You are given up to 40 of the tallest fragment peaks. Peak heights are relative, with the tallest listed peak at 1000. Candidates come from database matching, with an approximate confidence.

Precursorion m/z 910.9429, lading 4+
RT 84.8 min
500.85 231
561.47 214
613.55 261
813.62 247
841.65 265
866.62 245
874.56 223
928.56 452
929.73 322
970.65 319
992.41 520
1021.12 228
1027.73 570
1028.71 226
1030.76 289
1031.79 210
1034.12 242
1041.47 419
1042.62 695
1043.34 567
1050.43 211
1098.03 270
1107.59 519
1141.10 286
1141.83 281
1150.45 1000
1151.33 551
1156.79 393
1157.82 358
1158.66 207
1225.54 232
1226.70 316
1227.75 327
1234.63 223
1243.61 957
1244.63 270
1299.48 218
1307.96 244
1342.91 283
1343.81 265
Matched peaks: y8 at 1030.76, y16^2 at 992.41, y17^2 +T at 1042.62, y19^2 +SQ at 1150.45, y22^2 +ESV at 1307.96, b8 at 928.56, b9 +V at 1027.73, b10 +E at 1156.79, b12 +SV at 1342.91, b11-NH3 at 1226.70, b9 isotope at 1028.71, y8 isotope at 1031.79, b10 isotope at 1157.82, b12 isotope at 1343.81
Proposed peptide: SVEDLRNNVESVSQTSSSTFEYITQLKNIWK, carrying a potassium ion in place of a proton (+37.956 Da) at an undetermined site (confidence 40%)

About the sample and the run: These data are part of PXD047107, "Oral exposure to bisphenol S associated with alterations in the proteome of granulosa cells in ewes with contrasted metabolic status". The material is from Ovis aries. The study examines how chronic oral bisphenol S exposure (0 or 50 µg/kg/day) affects the granulosa cell proteome of ewes on restricted or well-fed diets, in a 2x2 design with 4 pooled biological replicates per group. Recorded for this sample: strain: Ile-de-France; material: granulosa cells from preovulatory follicles; fraction: gel band 2. Protease used: trypsin. The experiment used LTQ Orbitrap Velos as its mass spectrometer. Fragment masses are of low resolution, good to about 0.5 m/z.